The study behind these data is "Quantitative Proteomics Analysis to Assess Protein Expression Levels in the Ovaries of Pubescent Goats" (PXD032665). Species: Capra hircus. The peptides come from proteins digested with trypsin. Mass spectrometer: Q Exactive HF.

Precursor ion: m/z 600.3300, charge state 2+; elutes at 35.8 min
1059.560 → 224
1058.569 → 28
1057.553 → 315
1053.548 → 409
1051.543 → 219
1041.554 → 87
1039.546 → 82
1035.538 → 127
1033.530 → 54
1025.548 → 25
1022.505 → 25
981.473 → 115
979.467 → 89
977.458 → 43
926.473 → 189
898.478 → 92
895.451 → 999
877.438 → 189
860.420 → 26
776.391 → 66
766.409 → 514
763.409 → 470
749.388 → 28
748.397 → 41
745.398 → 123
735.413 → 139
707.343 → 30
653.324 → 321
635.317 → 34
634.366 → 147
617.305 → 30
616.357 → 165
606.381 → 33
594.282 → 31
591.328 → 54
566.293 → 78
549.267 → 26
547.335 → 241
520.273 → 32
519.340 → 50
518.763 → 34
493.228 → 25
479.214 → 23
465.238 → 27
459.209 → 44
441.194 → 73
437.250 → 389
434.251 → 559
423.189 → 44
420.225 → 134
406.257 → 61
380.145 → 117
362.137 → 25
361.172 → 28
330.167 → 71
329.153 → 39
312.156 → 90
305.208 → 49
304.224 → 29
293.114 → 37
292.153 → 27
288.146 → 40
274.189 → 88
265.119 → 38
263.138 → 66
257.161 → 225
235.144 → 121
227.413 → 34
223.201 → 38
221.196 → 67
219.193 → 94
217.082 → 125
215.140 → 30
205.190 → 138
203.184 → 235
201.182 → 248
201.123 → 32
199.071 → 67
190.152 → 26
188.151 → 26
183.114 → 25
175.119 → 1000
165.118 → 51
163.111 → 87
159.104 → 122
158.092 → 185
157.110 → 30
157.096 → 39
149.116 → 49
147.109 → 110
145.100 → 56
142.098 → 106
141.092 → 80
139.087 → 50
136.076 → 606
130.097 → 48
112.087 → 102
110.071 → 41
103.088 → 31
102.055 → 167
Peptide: [+304.2054]-ELSEYVR
Match confidence: 0.99
Close rivals: none in contention
Chemical formula: C46[13C]7H86N13[15N]O17
Theoretical neutral mass: 1198.6501 Da
Precursor error: -3.8 ppm
Precursor neutral mass: 1198.645 Da
Order taken from the database: none
Assignments: y1 +R = 175.119; y2 +V = 274.189; y3 +Y = 437.250; y4 +E = 566.293; y5 +S = 653.324; y6 +L = 766.409; b1 +[+304.2054]-E = 434.251; b2 +L = 547.335; b3 +S = 634.366; b4 +E = 763.409; b5 +Y = 926.473; b6 +V = 1025.548; y1-NH3 = 158.092; y2-NH3 = 257.161; y3-NH3 = 420.225; y4-NH3 = 549.267; y5-H2O = 635.317; y6-H2O = 748.397; y6-NH3 = 749.388; b3-H2O = 616.357; b4-H2O = 745.398; a1 = 406.257; a2 = 519.340; a3 = 606.381; a4 = 735.413; a5 = 898.478; p-H2O++ = 591.328; int LS-H2O = 183.114; int SE-H2O = 199.071; int LS = 201.123; int SE = 217.082; int YV-CO = 235.144; int YV = 263.138; int EY-CO = 265.119; int EY = 293.114; int LSE-H2O = 312.156; int LSE = 330.167; int SEY-H2O = 362.137; int SEY = 380.145; int SEYV = 479.214; int LSEY = 493.228; immonium E = 102.055; immonium R-NH3 = 112.087; immonium Y = 136.076